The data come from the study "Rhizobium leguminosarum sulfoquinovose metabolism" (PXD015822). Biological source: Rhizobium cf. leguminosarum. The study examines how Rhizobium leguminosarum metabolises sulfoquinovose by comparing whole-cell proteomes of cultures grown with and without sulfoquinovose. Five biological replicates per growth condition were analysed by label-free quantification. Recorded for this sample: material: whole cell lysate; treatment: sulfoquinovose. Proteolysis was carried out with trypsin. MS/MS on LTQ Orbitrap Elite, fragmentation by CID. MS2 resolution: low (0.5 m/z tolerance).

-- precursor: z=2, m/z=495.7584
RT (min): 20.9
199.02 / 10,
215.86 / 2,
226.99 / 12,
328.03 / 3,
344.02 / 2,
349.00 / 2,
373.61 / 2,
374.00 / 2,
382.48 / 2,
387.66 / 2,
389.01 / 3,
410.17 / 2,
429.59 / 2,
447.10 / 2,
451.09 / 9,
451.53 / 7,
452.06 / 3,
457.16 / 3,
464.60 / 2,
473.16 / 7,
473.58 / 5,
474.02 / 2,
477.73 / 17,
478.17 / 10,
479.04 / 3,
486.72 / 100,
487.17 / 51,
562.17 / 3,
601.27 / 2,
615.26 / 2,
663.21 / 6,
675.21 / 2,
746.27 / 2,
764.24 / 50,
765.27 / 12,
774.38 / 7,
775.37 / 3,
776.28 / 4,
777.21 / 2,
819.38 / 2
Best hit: LLTADSADGK - 0.30 / anything else - 0.70
Precursor neutral mass: 989.502 Da
Identified fragments: 663.21 = y7 | 764.24 = y8 | 226.99 = b2 | 328.03 = b3 | 601.27 = b6 | 746.27 = y8-H2O | 199.02 = a2 | 486.72 = precursor-H2O++ | 765.27 = y8 13C